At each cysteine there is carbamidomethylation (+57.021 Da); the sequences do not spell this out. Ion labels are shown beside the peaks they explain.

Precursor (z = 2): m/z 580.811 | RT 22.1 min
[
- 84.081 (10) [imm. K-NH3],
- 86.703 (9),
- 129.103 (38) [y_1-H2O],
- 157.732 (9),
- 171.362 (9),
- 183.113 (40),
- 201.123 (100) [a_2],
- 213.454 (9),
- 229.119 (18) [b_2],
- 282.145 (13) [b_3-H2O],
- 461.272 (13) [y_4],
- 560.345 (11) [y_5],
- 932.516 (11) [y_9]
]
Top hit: EVASDVVDKAK (90%)
Modified residues: none
Formula: C49H85N13O19
Monoisotopic mass: 1159.6085 Da
Intensity explained: 74%
Cleavages seen: 3 of 10
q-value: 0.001
Measured neutral mass: 1159.607 Da

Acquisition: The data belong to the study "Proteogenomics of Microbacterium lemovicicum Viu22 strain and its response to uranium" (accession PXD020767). The material is from Microbacterium sp. LEw-1055. Protease used: trypsin. Spectra were acquired on Q Exactive HF.